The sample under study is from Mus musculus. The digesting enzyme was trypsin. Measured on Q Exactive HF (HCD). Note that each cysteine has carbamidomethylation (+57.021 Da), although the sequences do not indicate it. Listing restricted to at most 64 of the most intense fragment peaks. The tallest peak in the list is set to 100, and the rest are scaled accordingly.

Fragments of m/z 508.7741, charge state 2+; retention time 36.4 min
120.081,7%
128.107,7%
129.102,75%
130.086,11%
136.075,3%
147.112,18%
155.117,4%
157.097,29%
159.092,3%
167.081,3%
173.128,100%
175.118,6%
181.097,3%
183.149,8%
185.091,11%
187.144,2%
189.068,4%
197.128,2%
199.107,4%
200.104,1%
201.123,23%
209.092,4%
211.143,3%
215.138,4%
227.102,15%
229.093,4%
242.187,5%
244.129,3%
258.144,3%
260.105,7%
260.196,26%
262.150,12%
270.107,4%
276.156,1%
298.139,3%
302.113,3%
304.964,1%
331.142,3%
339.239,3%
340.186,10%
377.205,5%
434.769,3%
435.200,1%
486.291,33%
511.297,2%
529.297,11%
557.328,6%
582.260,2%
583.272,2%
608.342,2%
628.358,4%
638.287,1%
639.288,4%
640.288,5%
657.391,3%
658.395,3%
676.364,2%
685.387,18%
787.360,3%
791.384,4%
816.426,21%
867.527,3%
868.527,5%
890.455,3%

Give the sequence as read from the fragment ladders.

Since the precursor at m/z 508.7741 has charge 2+, its neutral mass is 1015.534 Da.

From a start of water plus a proton (19.018), the y ions read from the C-terminal end:
y1 147.112: +128.094 = K
y2 260.196: +113.084 = L/I
y4 486.291: +226.095 = possibly E + P
y5 557.328: +71.037 = A
y6 628.358: +71.030 = A
y7 685.387: +57.029 = G
y8 816.426: +131.039 = M
Spacing between the final y ion and MH+: 200.11 = possibly L/I + S, or T + V

Sequence with mass gaps: [200.11 Da]MGAA[226.095 Da]LK. Leu and Ile weigh the same, so both are written L.

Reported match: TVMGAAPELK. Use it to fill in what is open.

TV weighs 200.116, for the gap of 200.11.
PE weighs 226.095, for the gap of 226.095.
The peptide's calculated mass is 1015.537 Da.

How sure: 99%
Annotation: 173.128 = a2, 129.102 = y1-H2O, 486.291 = y4, 260.196 = y2, 201.123 = b2, 816.426 = y8, 685.387 = y7, 147.112 = y1, 227.102 = PE internal, 130.086 = y1-NH3, 340.186 = PEL internal, 260.105 = MGA internal, 557.328 = y5, 242.187 = y2-H2O, 199.107 = PE-CO internal, 189.068 = MG internal, 628.358 = y6, 209.092 = PE-H2O internal, 298.139 = APE internal, 331.142 = MGAA internal, 200.104 = GAA internal